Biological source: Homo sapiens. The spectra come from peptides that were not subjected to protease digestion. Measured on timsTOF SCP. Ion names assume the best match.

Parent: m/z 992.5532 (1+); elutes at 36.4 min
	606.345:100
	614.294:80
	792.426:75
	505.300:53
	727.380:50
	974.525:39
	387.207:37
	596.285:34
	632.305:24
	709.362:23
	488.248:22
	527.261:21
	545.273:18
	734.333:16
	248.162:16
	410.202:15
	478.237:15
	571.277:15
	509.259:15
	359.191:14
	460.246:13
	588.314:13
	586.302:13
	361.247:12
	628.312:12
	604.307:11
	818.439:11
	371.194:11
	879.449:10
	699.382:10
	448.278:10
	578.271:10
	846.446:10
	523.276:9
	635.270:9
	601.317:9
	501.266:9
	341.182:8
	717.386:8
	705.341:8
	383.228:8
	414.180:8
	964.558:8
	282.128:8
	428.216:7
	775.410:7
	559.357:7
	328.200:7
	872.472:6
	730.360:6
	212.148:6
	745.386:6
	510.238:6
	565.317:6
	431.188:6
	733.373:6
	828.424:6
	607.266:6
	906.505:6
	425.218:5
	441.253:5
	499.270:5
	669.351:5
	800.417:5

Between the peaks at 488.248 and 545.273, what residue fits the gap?
It works out to 57.025, which fits glycine (G) (residue mass 57.021).

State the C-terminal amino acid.
Lysine, symbol K.

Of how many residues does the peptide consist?
The peptide is 9 residues long.

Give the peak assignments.
606.345: y(6)
614.294: b(6)-H2O
792.426: y(7)
505.300: y(5)
727.380: b(7)-H2O
974.525: prec-H2O
387.207: b(3)
632.305: b(6)
488.248: b(4)
527.261: b(5)-H2O
545.273: b(5)
248.162: y(2)
359.191: internal TGSI
361.247: y(3)
604.307: a(6)
818.439: a(8)
448.278: y(4)
846.446: b(8)
717.386: a(7)
775.410: y(7)-NH3
745.386: b(7)
828.424: b(8)-H2O

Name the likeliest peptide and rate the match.
SLWTGSITK [confident]

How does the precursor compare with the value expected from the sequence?
Against the calculated m/z of 992.5411, the error is +12.2 ppm.

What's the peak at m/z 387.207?
Ion: b(3). m/z: 387.207. Corresponds to the first 3 residues (SLW), charge 1+.

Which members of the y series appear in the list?
y2, y3, y4, y5, y6 and y7.

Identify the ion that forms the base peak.
What appears at m/z 606.345 is y(6), namely the last 6 residues (TGSITK), charge 1+.